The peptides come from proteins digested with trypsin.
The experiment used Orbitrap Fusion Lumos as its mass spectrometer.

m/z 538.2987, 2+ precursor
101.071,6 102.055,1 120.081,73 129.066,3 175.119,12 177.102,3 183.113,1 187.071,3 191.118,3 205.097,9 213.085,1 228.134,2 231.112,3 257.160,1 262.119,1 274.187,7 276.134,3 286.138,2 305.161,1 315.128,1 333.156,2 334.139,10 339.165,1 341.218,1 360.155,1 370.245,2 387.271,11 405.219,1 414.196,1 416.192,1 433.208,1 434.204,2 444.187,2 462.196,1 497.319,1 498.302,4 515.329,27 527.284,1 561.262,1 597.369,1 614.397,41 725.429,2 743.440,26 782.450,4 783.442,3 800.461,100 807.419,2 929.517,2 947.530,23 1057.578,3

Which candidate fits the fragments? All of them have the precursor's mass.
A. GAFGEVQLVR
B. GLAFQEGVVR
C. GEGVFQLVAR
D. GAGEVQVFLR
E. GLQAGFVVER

Pick A, GAFGEVQLVR. The matched b and y ions number 13 for A, 2 for B, 2 for C, 5 for D and 1 for E.

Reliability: 0.99
Labelled peaks: a2 at 101.071, E immonium at 102.055, F immonium at 120.081, b2 at 129.066, y1 at 175.119, internal FG-CO at 177.102, internal GE at 187.071, internal FG at 205.097, internal VQ at 228.134, y2-NH3 at 257.160, y2 at 274.187, b3 at 276.134, internal GEV at 286.138, a4 at 305.161, b4 at 333.156, internal FGE at 334.139, internal VQL at 341.218, y3-NH3 at 370.245, y3 at 387.271, internal GEVQ at 414.196, internal FGEV at 433.208, a5 at 434.204, b5-H2O at 444.187, b5 at 462.196, y4-H2O at 497.319, y4-NH3 at 498.302, y4 at 515.329, b6 at 561.262, y5-NH3 at 597.369, y5 at 614.397, y6-H2O at 725.429, y6 at 743.440, y7-H2O at 782.450, y7-NH3 at 783.442, y7 at 800.461, y8-H2O at 929.517, y8 at 947.530